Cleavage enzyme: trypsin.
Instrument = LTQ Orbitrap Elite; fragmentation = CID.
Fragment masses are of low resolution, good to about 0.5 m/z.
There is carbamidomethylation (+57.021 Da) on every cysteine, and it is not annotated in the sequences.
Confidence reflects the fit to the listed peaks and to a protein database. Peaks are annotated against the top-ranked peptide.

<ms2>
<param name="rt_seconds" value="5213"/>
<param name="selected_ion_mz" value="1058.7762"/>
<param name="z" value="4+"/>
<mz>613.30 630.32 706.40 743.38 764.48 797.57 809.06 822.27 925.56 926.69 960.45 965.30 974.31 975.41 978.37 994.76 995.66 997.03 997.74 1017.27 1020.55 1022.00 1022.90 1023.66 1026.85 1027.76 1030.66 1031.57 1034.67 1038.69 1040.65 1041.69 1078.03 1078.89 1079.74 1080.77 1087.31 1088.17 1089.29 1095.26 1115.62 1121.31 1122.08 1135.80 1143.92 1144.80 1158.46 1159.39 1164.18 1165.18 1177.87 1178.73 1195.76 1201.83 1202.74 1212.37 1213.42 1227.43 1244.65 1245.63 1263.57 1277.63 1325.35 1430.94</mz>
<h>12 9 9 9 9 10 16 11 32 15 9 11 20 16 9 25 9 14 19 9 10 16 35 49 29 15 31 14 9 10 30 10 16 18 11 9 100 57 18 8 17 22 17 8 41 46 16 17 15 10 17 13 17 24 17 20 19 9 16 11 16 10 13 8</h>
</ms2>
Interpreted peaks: b5-NH3 at 613.30, b5 at 630.32, b6 at 743.38, y6 at 764.48, y17²⁺ at 994.76, y18²⁺ at 1022.90, b17²⁺ at 1030.66, y20²⁺ at 1087.31, b9 at 1115.62, y21²⁺ at 1143.92, y22²⁺ at 1212.37, b10 at 1244.65, b10 13C at 1245.63
Proposed sequence: CVEQIIEKDEGPFYTHLGAGPNVAAIREIMEERFGQK - 90%
Chemical formula: C186H291N51O58S2
Precursor mass error: -1.7 ppm
Share of listed intensity explained: 28%
Bonds covered: 10 of 36
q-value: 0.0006
From protein: Methylcytosine dioxygenase TET2 (TET2, Q6N021)
Residues: 1135-1171
Order taken from the database: C1-I5, E7-D9, G11-T15, G18-A19, P21-E31, E32-K37